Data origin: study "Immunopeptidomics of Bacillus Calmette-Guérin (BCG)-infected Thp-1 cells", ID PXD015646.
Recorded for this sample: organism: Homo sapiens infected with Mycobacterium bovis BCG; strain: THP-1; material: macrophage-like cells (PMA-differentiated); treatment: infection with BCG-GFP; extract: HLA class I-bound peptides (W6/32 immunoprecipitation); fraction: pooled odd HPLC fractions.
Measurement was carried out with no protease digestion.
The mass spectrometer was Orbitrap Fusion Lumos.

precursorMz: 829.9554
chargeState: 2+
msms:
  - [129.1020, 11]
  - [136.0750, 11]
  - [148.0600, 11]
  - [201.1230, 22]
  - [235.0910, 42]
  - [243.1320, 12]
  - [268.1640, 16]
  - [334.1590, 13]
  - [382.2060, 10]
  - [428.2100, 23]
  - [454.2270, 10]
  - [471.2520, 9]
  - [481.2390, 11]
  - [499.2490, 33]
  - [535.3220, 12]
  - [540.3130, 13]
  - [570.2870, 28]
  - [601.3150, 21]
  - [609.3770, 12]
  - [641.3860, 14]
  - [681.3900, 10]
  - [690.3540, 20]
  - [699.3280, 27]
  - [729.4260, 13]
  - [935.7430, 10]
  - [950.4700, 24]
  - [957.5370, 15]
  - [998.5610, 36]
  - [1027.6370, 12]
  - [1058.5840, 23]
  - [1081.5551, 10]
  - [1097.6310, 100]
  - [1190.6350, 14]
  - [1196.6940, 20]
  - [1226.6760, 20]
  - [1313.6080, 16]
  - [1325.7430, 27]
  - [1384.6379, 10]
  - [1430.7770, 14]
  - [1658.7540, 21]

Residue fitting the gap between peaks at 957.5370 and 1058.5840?
The interval measures 101.0470 and matches threonine (T), residue mass 101.0477.

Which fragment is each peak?
imm(Y) at 136.08, y1 at 148.06, a2 at 201.12, y2 at 235.09, internal PAV at 268.16, y3 at 334.16, y6 at 601.32, internal PNYKLI at 729.43, b8 at 957.54, b9 at 1058.58, b11 at 1226.68, b12 at 1325.74, y13 at 1430.78

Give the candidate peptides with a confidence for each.
EVPNYKLITPAVVSE, near certain, 99%